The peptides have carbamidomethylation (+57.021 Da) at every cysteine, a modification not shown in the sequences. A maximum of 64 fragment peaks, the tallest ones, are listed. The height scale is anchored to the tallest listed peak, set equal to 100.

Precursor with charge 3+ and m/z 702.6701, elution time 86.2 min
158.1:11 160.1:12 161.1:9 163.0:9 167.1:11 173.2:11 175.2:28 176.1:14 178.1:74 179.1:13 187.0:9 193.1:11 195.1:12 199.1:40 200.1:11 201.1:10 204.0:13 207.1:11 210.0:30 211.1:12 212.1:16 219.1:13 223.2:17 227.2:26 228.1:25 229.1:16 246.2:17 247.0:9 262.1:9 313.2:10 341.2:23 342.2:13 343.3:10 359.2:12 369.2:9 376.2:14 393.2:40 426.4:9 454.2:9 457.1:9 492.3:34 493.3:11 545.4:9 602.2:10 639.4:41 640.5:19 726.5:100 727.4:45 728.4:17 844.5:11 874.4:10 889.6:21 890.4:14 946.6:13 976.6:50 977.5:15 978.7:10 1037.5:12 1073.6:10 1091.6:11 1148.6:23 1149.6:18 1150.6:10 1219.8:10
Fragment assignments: no assignments
Top candidate: unassigned
Observed mass: 2104.988 Da

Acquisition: Protease used: trypsin. Method used for fragmentation: HCD. Fragment masses are of low resolution, good to about 0.5 m/z.